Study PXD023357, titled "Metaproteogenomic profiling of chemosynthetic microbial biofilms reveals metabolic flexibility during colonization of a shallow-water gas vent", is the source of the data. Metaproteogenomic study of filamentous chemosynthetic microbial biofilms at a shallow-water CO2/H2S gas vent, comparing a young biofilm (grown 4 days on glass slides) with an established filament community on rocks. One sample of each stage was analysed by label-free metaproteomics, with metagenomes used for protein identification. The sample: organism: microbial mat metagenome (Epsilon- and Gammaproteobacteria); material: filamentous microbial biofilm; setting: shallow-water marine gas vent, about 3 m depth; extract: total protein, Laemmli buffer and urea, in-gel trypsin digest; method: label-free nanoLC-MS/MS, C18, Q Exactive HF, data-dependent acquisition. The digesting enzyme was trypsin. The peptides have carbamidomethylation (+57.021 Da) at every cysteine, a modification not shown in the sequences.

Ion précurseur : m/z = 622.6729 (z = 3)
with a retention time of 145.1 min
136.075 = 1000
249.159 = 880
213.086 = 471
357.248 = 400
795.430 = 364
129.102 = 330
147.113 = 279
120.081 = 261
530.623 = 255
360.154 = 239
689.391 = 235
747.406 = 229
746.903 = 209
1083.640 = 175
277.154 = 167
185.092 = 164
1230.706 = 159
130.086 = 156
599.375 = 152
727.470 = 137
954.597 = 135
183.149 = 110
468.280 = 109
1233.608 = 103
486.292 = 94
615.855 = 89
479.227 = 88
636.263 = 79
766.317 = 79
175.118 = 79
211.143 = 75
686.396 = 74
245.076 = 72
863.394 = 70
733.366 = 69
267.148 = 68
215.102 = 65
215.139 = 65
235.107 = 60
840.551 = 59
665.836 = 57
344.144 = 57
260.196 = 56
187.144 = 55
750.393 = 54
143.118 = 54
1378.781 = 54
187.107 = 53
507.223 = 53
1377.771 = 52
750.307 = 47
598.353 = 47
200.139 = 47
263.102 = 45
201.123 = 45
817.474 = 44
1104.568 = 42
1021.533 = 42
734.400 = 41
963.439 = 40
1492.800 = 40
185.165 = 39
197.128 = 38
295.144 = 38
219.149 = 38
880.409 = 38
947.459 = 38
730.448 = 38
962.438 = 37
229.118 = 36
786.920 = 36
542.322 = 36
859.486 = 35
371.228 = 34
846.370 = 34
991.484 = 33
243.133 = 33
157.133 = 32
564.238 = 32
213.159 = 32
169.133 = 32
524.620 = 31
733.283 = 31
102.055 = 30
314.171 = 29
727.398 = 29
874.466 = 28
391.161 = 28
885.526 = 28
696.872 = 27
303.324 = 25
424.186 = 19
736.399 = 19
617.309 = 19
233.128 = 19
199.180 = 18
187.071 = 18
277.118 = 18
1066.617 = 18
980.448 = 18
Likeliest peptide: IYPDFFENLKIEPIK [99%]
Modified residues: none
Precursor neutral mass: 1864.997 Da
Residues whose order the peaks leave open: I1-Y2
Peaks accounted for: immonium E at 102.055 | immonium F at 120.081 | y1-H2O at 129.102 | y1-NH3 at 130.086 | immonium Y at 136.075 | y1 at 147.113 | PI-CO internal at 183.149 | PD-CO internal at 185.092 | PI internal at 211.143 | PD internal at 213.086 | IE-CO internal at 215.139 | DF-CO internal at 235.107 | IE internal at 243.133 | a2 at 249.159 | y2 at 260.196 | DF internal at 263.102 | FF-CO internal at 267.148 | FE internal at 277.118 | b2 at 277.154 | FF internal at 295.144 | y3 at 357.248 | PDF internal at 360.154 | KIE internal at 371.228 | FEN internal at 391.161 | FFE internal at 424.186 | y4-H2O at 468.280 | y4 at 486.292 | PDFF internal at 507.223 | y13+++ at 530.623 | y9++ at 542.322 | y5 at 599.375 | y10++ at 615.855 | PDFFE internal at 636.263 | y11++ at 689.391 | y6 at 727.470 | y12++ at 746.903 | y12++ 13C at 747.406 | PDFFEN internal at 750.307 | y13-NH3++ at 786.920 | y13++ at 795.430 | y7 at 840.551 | y8 at 954.597 | y9-NH3 at 1066.617 | y9 at 1083.640 | y10 at 1230.706 | y11 at 1377.771 | y11 13C at 1378.781 | y12 at 1492.800